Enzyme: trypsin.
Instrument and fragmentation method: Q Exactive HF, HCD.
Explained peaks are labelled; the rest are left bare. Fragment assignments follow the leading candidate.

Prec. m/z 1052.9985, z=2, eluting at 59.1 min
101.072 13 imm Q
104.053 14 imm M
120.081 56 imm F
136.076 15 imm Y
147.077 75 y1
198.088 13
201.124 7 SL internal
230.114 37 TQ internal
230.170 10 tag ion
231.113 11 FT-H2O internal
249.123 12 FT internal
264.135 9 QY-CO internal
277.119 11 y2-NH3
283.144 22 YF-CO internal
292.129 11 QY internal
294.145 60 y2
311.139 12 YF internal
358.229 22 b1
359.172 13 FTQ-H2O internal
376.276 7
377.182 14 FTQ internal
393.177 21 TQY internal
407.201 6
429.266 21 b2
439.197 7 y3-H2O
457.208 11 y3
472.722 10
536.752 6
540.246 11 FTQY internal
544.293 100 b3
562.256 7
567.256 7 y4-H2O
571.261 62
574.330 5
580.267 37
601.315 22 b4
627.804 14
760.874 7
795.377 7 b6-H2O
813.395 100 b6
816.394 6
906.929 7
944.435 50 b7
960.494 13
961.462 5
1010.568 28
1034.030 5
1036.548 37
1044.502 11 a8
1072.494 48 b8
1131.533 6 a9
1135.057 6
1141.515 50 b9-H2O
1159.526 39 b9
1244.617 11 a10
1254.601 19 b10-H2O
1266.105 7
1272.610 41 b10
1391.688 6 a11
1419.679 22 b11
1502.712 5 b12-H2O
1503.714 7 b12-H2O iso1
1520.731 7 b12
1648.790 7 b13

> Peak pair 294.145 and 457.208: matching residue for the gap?
Gap of 163.063 observed, consistent with residue mass 163.063 for tyrosine (Y).

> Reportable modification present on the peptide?
Yes. Modification(s): a TMT 6/10/11-plex tag on the N-terminus.

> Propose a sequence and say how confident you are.
* [+229.1629]-QADGPDMQSLFTQYFQ	0.99

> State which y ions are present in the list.
y1, y2 and y3.

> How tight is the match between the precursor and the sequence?
+2.4 ppm, based on a calculated m/z of 1052.9960.

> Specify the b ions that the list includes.
b1, b2, b3, b4, b6, b7, b8, b9, b10, b11, b12 and b13.